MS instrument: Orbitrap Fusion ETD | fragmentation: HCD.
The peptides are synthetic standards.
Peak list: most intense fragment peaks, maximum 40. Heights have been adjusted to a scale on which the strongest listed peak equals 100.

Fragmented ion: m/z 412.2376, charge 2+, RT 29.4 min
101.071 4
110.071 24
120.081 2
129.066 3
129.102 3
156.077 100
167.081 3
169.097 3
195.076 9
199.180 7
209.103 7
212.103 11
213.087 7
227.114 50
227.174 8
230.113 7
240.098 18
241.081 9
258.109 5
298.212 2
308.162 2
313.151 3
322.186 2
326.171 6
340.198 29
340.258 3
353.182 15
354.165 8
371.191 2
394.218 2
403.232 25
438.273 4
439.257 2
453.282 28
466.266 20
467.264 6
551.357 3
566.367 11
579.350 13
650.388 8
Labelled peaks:
- y(1), 156.077
- y(2), 227.114
- y(3), 340.198
- y(4), 453.282
- y(5), 566.367
- b(2), 258.109
- b(3), 371.191
- y(2)-18, 209.103
- y(3)-18, 322.186
- b(2)-18, 240.098
- b(2)-17, 241.081
- b(3)-18, 353.182
- b(3)-17, 354.165
- b(4)-18, 466.266
- b(5)-18, 579.350
- b(6)-18, 650.388
- a(1), 101.071
- a(2), 230.113
- precursor-18(2+), 403.232
- IL-28 internal, 199.180
- IL internal, 227.174
- LLA internal, 298.212
- ILL internal, 340.258
- immonium H, 110.071
Suggested sequence: QEILLAH (high, 99%)
PTMs: none | Calculated mass: 822.4600 Da | Backbone bonds with an ion: 5 of 6 | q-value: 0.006 | Termini: one end was not made by the enzyme